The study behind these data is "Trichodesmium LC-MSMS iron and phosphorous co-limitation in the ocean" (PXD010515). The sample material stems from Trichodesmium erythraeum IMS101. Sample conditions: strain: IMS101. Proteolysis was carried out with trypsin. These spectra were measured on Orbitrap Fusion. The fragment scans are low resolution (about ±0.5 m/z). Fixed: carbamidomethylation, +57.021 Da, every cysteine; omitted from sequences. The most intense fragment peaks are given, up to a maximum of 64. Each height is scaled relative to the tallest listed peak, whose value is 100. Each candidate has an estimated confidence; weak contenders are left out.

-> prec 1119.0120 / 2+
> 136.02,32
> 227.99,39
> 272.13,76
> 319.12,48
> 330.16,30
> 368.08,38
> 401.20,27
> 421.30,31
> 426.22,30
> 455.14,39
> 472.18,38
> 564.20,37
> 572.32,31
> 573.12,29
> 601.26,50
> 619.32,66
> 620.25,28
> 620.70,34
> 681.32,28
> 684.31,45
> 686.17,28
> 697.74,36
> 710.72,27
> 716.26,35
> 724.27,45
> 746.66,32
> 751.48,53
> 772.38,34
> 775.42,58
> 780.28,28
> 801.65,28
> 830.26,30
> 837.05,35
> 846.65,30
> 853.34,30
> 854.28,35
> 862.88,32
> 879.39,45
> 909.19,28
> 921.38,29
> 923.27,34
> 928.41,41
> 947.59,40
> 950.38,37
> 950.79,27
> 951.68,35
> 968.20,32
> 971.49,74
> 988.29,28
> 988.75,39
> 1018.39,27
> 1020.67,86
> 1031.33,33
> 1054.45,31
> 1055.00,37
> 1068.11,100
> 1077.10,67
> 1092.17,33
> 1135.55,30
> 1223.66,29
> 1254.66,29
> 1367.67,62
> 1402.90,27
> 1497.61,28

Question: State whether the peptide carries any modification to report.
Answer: Yes, the peptide has oxidation on M10 and oxidation on M13.

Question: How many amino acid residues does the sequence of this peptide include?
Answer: 19 residues long.

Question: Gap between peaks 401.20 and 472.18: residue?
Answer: For a gap of 70.98, the match is alanine (A), with residue mass 71.04.

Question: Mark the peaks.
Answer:
272.13 → y2
619.32 → y5
1367.67 → y12
601.26 → a5 or y5-H2O
319.12 → b3
684.31 → y12++
724.27 → b6-H2O
879.39 → y7
472.18 → y4
136.02 → immonium Y
853.34 → b7-NH3
988.29 → y17++
620.25 → y5 isotope
401.20 → y3
1018.39 → y9-NH3

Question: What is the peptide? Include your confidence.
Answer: {"TCGYFLQNAM(ox)GVM(ox)IFAEPR": "99%"}